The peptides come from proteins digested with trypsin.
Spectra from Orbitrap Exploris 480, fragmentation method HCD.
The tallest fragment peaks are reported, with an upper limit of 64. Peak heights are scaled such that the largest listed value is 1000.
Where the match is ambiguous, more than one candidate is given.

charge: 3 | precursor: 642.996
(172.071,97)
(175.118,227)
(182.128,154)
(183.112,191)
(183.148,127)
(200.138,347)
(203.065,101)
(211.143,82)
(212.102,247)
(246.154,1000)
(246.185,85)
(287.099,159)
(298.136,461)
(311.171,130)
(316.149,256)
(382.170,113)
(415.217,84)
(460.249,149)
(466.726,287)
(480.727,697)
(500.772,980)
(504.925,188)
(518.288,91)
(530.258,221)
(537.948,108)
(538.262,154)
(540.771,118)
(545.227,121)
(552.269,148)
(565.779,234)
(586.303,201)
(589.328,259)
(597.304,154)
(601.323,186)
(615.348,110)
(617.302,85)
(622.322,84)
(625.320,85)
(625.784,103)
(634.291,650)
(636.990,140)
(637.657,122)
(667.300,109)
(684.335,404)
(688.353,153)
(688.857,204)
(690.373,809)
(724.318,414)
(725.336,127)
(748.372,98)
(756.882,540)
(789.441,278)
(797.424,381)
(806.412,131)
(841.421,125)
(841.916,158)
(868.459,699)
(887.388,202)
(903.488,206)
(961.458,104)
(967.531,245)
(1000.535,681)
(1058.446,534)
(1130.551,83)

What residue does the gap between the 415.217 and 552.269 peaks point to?
The spacing of 137.052 matches histidine (H), whose residue mass is 137.059.

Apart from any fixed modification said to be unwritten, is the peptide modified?
Modifications to report: none.

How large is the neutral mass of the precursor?
Multiplying (m/z − 1.00728) by 3 gives a neutral mass of 1925.966 Da.

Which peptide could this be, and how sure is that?
1. DSLVHSSPHVALSHVDAR (0.99)

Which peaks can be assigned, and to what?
[(175.118, "y1"), (246.154, "y2"), (460.249, "y4"), (597.304, "y5"), (684.335, "y6"), (797.424, "y7"), (868.459, "y8"), (967.531, "y9"), (601.323, "y11++"), (688.353, "y13++"), (756.882, "y14++"), (806.412, "y15++"), (537.948, "y15+++"), (203.065, "b2"), (316.149, "b3"), (415.217, "b4"), (552.269, "b5"), (480.727, "b9++"), (530.258, "b10++"), (1130.551, "b11"), (565.779, "b11++"), (622.322, "b12++"), (841.421, "b16++"), (748.372, "y14-NH3++"), (298.136, "b3-H2O"), (636.990, "prec-H2O+++"), (688.857, "y13++ isotope"), (841.916, "b16++ isotope")]
Looks chimeric with: DGNPNVTAEITR/2 at m/z 643.82, with b3 287.099, y4 518.288, y5 589.328, y6 690.373, y7 789.441, y8 903.488, y9 1000.535